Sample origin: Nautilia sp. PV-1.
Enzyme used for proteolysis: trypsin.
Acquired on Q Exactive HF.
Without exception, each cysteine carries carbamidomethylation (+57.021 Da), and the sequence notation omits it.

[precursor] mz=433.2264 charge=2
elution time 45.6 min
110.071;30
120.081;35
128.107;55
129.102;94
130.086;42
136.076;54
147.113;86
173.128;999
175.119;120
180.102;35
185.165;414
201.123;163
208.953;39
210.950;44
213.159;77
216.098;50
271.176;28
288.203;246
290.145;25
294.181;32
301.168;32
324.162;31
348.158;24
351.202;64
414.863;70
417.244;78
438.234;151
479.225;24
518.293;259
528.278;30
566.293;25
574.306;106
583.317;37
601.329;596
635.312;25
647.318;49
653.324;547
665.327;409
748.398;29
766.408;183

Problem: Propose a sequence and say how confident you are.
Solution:
  SIM(ox)TEIR (0.99)

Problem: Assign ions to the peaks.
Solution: 173.128: a2, 601.329: y5-CH4SO, 665.327: y5, 518.293: y4, 288.203: y2, 201.123: b2, 175.119: y1, 417.244: y3, 647.318: y5-H2O, 324.162: y5-H2O 2+, 271.176: y2-NH3, 348.158: b3